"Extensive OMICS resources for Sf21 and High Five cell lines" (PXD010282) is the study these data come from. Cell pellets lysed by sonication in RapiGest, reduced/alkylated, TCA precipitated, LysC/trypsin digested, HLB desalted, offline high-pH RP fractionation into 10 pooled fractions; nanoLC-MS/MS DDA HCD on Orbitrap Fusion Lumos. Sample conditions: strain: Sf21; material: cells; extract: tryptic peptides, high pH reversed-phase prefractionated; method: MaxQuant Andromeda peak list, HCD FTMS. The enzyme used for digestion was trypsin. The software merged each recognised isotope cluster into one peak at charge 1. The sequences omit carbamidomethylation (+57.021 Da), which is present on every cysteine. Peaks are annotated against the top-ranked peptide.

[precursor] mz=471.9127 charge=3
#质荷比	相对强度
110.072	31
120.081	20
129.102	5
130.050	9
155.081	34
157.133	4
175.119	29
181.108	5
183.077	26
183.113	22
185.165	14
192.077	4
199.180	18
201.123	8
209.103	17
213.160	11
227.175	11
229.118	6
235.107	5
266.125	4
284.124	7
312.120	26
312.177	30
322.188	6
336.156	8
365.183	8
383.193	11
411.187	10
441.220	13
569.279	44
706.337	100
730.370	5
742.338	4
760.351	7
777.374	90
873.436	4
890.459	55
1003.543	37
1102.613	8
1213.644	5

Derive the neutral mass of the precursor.
That works out to 1412.716 Da: (m/z − 1.00728) × 3.

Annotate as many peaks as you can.
110.07  imm(H)
155.08  a2
175.12  y1
181.11  AH-CO internal
183.08  b2
185.17  VL-CO internal
199.18  LL-CO internal
201.12  EV-CO internal
209.10  AH internal
213.16  VL internal
227.18  LL internal
229.12  EV internal
266.13  HQ internal
284.12  a3
312.12  b3
312.18  y2
322.19  LAH internal
383.19  a4
411.19  b4
441.22  y3
569.28  y4
706.34  y5
760.35  y6-NH3
777.37  y6
873.44  y7-NH3
890.46  y7
1003.54  y8
1102.61  y9
1213.64  y10-H2O

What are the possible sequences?
[Gln->pyro-Glu]-QAEVLLAHQEHR
ID confidence: confident

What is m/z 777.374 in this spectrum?
m/z 777.374 is y6: the last 6 residues (AHQEHR), charge 1+.

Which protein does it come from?
Spectrin beta chain, non-erythrocytic 2 (LOC118267743, A0A9R0DMT1, Spodoptera frugiperda), residues 1180 to 1191 (other genes whose proteins hold it: 1).

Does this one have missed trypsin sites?
The peptide contains none.